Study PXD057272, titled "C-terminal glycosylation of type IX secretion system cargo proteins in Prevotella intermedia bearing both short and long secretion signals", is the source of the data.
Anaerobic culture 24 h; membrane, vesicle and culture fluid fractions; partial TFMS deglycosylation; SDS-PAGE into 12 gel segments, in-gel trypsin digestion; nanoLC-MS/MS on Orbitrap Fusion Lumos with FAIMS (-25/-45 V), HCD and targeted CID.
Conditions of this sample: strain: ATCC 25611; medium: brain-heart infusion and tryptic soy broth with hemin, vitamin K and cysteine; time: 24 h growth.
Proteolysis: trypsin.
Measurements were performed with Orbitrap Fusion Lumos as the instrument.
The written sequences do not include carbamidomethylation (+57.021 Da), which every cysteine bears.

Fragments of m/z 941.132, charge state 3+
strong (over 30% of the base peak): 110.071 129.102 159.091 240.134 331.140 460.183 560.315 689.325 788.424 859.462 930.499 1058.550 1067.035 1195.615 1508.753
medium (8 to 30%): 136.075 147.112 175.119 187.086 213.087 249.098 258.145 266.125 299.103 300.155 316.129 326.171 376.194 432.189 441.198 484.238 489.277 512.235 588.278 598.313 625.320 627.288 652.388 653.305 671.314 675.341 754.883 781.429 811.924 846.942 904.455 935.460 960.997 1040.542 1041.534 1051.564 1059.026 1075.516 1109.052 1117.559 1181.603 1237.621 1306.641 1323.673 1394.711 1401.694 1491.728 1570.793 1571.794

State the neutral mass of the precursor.
2820.374 Da = 3 × (m/z − 1.00728).

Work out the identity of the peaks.
175.119: y1 +R; 376.194: y3 +NS; 489.277: y4 +L; 560.315: y5 +A; 675.341: y6 +D; 788.424: y7 +L; 859.462: y8 +A; 930.499: y9 +A; 1058.550: y10 +Q; 1195.615: y11 +H; 598.313: y11++; 1323.673: y12 +Q; 1394.711: y13 +A; 1508.753: y14 +N; 754.883: y14++; 846.942: y16++ +AI; 904.455: y17++ +D; 960.997: y18++ +L; 1067.035: y20++ +PD; 1117.559: y21++ +T; 1181.603: y22++ +K; 331.140: b3 +SGW; 460.183: b4 +E; 588.278: b5 +K; 689.325: b6 +T; 1040.542: y10-H2O; 1041.534: y10-NH3; 1306.641: y12-NH3; 1491.728: y14-NH3; 1109.052: y21-NH3++; 1237.621: y23-NH3++; 671.314: b6-H2O; 432.189: a4; 935.460: precursor-NH3+++; 213.087: internal PD; 240.134: internal EK-H2O; 258.145: internal EK; 266.125: internal QH; 300.155: internal LDA; 316.129: internal WE; 326.171: internal PDL; 441.198: internal PDLD; 512.235: internal PDLDA; 625.320: internal PDLDAI; 110.071: imm H; 159.091: imm W

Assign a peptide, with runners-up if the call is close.
SGWEKTPDLDAINAQHQAALDALNSR
Estimated probability: 99%

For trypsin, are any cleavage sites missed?
Yes, 1; the enzyme did not cut after K5.

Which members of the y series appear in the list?
y1, y3, y4, y5, y6, y7, y8, y9, y10, y11, y12, y13, y14, y16, y17, y18, y20, y21 and y22.

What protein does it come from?
OmpA family protein (D2S45_03805, A0A3R7YM94), residues 219 to 244 (not unique: other genes encoding it, 3).

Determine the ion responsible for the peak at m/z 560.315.
The peak at m/z 560.315 comes from y5, that is, the last 5 residues (ALNSR), charge 1+.